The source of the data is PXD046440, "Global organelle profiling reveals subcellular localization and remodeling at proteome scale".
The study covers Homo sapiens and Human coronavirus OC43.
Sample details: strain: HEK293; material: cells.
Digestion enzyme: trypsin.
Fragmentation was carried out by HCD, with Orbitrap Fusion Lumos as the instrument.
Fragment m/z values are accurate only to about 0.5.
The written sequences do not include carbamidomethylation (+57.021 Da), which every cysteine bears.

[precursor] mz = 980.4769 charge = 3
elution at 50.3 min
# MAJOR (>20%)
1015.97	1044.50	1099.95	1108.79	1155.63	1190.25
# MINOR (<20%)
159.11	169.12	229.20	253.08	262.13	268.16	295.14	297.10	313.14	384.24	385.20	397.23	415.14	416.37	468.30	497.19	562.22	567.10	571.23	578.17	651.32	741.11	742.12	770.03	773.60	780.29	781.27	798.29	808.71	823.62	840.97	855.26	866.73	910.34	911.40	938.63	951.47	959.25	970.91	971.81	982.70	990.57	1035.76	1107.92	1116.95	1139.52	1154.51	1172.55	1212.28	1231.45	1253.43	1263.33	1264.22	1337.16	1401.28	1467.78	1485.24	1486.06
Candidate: LDWM(ox)YQGPGGMVNRDEYLLGRPIDK, strong, 90%
Mods: oxidation on M4; Molecular formula: C130H199N35O39S2; Share of listed intensity explained: 34%; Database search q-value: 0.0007; Protein match: Pre-mRNA-splicing factor CWC25 homolog (CWC25, Q9NXE8)
Peak identities:
| m/z | ion |
|---|---|
| 159.11 | imm(W) |
| 229.20 | b2 |
| 262.13 | y2 |
| 397.23 | b3-18 |
| 415.14 | b3 |
| 562.22 | b4 |
| 798.29 | y7 |
| 910.34 | b7 |
| 938.63 | y16^2 |
| 990.57 | b8-17 |
| 1015.97 | y18^2 |
| 1044.50 | y19^2 |
| 1107.92 | y20^2 |
| 1263.33 | y22^2 |